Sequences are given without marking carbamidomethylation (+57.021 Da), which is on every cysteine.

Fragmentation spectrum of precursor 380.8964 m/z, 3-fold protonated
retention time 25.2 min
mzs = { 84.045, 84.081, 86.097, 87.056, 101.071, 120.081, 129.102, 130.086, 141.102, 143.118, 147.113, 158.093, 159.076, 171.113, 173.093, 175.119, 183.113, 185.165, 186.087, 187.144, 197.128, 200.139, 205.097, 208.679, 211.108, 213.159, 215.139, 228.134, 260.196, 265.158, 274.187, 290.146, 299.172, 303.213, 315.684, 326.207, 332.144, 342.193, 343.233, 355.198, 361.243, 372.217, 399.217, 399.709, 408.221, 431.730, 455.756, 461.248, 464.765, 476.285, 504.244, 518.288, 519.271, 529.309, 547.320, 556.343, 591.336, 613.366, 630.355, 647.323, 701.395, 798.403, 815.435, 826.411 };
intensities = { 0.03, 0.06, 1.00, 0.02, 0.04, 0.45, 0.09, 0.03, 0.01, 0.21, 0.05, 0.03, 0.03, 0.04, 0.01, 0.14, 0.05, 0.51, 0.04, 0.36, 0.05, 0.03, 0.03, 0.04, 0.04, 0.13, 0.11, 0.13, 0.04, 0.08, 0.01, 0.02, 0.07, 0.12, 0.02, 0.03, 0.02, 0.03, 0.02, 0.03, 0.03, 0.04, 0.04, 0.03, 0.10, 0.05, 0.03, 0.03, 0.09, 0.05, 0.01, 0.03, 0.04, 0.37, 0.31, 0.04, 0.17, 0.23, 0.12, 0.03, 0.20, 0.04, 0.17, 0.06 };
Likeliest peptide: IVLNATPEKR
Match confidence: uncertain, 50%
Alternatives: LVLNATPEKR (uncertain, 50%)
Leucine and isoleucine cannot be told apart here.
Measured neutral mass: 1139.667 Da
Assignments, assuming the first: [(175.12, "y1+"), (303.21, "y2+"), (529.31, "y4+"), (265.16, "y4++"), (630.36, "y5+"), (315.68, "y5++"), (701.40, "y6+"), (815.44, "y7+"), (408.22, "y7++"), (464.77, "y8++"), (213.16, "b2+"), (158.09, "y1-NH3+"), (342.19, "y6-H2O++"), (798.40, "y7-NH3+"), (399.22, "y7-H2O++"), (399.71, "y7-NH3++"), (455.76, "y8-H2O++"), (185.17, "a2+"), (173.09, "internal-AT"), (186.09, "internal-NA"), (200.14, "internal-LN-CO"), (228.13, "internal-LN"), (299.17, "internal-LNA"), (355.20, "internal-PEK"), (84.05, "Imm-E-H2O"), (84.08, "Imm-K-NH3"), (86.10, "Imm-L/I"), (87.06, "Imm-N")]

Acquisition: Species of origin: Burkholderia sp. H5.7(2011). Experimental condition: strain: SRS-46; genome: SAMN08567954; material: cells; treatment: uranyl nitrate; dose: 1000 µM uranium; time: 1 day; medium: 4 M medium with 0.04% yeast extract. The proteins underwent trypsin digestion. The data come from Q Exactive.